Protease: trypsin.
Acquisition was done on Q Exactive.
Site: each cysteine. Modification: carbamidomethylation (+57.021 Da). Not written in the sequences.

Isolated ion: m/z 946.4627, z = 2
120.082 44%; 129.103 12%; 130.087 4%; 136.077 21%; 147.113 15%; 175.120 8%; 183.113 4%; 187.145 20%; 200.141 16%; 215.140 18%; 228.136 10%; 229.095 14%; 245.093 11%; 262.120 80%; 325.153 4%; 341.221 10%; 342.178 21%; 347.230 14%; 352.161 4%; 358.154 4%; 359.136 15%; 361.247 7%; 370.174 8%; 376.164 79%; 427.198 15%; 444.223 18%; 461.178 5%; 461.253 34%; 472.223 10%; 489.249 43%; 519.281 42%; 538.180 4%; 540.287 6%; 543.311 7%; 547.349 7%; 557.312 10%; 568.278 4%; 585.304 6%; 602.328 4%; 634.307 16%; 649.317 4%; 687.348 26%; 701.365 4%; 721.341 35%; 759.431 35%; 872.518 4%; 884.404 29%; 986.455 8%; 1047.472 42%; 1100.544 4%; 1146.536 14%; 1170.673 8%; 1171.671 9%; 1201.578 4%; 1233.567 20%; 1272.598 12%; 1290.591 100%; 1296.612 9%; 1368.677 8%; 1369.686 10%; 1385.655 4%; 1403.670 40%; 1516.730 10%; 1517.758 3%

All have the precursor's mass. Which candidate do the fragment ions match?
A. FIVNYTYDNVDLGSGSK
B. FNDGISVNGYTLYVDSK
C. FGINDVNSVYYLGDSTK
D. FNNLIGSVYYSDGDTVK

The answer is D, FNNLIGSVYYSDGDTVK.

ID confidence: almost certain, 99%
Peaks accounted for: y1 +K = 147.11, y3 +TV = 347.23, y5 +GD = 519.28, y6 +D = 634.31, y7 +S = 721.34, y8 +Y = 884.40, y9 +Y = 1047.47, y10 +V = 1146.54, y11 +S = 1233.57, y12 +G = 1290.59, y13 +I = 1403.67, b2 +FN = 262.12, b3 +N = 376.16, b4 +L = 489.25, b5 +I = 602.33, y1-H2O = 129.10, y1-NH3 = 130.09, y13-H2O = 1385.66, b2-NH3 = 245.09, b3-H2O = 358.15, b3-NH3 = 359.14, b4-NH3 = 472.22, b5-NH3 = 585.30, a4 = 461.25, internal NL-CO = 200.14, internal NL = 228.14, internal NN = 229.10, internal NLI = 341.22, internal NNL = 342.18, imm(F) = 120.08, imm(Y) = 136.08